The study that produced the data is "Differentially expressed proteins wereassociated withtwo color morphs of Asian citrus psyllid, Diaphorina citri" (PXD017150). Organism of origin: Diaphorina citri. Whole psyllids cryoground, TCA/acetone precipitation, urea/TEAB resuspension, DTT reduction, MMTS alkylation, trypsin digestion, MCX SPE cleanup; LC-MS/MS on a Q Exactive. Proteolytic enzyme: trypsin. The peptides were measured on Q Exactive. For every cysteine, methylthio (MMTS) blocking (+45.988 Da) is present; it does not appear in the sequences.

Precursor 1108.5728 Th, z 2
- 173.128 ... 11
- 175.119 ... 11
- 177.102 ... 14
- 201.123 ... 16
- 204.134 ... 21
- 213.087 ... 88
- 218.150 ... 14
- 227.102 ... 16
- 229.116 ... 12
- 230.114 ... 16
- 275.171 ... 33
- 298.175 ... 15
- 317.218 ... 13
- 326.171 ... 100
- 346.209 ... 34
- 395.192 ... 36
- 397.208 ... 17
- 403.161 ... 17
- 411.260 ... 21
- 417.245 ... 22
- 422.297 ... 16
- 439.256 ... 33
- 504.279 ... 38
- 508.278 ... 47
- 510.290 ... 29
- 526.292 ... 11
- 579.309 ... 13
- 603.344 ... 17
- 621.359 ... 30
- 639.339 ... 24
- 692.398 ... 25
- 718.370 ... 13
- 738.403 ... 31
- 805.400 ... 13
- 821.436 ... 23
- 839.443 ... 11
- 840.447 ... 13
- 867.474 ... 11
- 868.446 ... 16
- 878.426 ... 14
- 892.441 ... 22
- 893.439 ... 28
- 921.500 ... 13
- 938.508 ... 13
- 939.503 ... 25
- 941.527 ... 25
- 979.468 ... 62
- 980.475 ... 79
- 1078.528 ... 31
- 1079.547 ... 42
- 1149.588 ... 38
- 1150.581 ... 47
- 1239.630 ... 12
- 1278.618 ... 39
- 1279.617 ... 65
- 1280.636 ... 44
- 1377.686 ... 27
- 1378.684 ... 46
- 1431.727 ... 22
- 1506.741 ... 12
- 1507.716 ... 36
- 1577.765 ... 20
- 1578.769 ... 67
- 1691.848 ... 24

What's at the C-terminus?
K = lysine.

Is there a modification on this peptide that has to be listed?
Modifications to report: none.

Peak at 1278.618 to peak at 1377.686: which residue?
The gap comes to 99.068. The residue that fits is valine (V), residue mass 99.068.

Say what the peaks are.
204.134: y2 | 275.171: y3 | 346.209: y4 | 417.245: y5 | 504.279: y6 | 603.344: y7 | 718.370: y8 | 805.400: y9 | 892.441: y10 | 979.468: y11 | 1078.528: y12 | 1149.588: y13 | 1278.618: y14 | 1377.686: y15 | 1506.741: y16 | 1577.765: y17 | 201.123: b2 | 298.175: b3 | 526.292: b5 | 839.443: b8 | 938.508: b9 | 395.192: b4-H2O | 508.278: b5-H2O | 621.359: b6-H2O | 692.398: b7-H2O | 821.436: b8-H2O | 173.128: a2 | 230.114: internal SAA | 326.171: internal LPD | 439.256: internal LPDL | 510.290: internal PDLLA | 639.339: internal PDLLAE | 1150.581: y13 M+1

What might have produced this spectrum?
1) SLPDLLAEVEAVSSSDVSAAAGK (0.99)

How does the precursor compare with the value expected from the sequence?
From the calculated m/z, 1108.5683, an error of +4.1 ppm follows.

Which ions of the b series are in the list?
b2, b3, b5, b8 and b9.

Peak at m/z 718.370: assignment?
The peak at m/z 718.370 comes from y8, that is, the last 8 residues (DVSAAAGK), charge 1+.